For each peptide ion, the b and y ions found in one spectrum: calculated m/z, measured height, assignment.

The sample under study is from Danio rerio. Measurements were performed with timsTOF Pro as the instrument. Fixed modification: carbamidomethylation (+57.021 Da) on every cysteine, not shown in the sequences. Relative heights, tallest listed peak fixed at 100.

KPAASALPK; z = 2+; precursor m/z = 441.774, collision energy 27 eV
657.393, 100% = y7
357.250, 74% = y3
368.229, 70% = b4
515.319, 51% = y5
754.446, 51% = y8
526.298, 41% = b6
639.382, 41% = b7
586.356, 39% = y6
244.166, 37% = y2
428.287, 37% = y4
226.155, 34% = b2
736.435, 32% = b8
455.261, 29% = b5
297.192, 24% = b3

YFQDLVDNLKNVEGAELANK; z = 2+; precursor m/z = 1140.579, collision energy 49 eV
332.193, 100% = y3
439.198, 80% = b3
554.225, 70% = b4
766.377, 69% = b6
261.156, 63% = y2
445.277, 61% = y4
667.309, 56% = b5
311.139, 55% = b2
930.489, 41% = y9
1236.626, 35% = b10
702.378, 34% = y7
1108.531, 31% = b9
881.404, 27% = b7
574.320, 15% = y5
831.421, 15% = y8
1044.532, 14% = y10
1172.627, 13% = y11

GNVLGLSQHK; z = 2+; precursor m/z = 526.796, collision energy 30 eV
669.368, 100% = y6
441.246, 79% = b5
271.140, 40% = b3
412.230, 37% = y3
782.452, 30% = y7
284.172, 24% = y2
499.262, 11% = y4
881.520, 8% = y8
612.346, 7% = y5

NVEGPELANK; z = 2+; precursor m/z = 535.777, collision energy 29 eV
728.394, 100% = y7
857.436, 90% = y8
671.372, 46% = y6
445.277, 28% = y4
332.193, 23% = y3
574.320, 21% = y5
626.278, 13% = b6
261.156, 12% = y2
214.119, 12% = b2
400.183, 8% = b4
343.161, 6% = b3
956.505, 5% = y9

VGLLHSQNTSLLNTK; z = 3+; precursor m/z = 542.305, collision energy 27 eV
675.404, 100% = y6
362.203, 83% = y3
520.324, 66% = b5
678.367, 60% = y12++
553.296, 56% = y10++
475.287, 50% = y4
734.910, 50% = y13++
735.415, 45% = b7
509.780, 45% = y9++
475.756, 43% = b9++
621.826, 43% = y11++
632.356, 36% = b12++
1018.553, 32% = y9
588.372, 29% = y5
607.356, 28% = b6
776.451, 28% = y7
425.233, 27% = b8++
763.420, 27% = y14++
270.181, 21% = b3
950.505, 21% = b9
849.458, 10% = b8
1242.644, 10% = y11
890.494, 9% = y8
1105.585, 8% = y10
1037.537, 7% = b10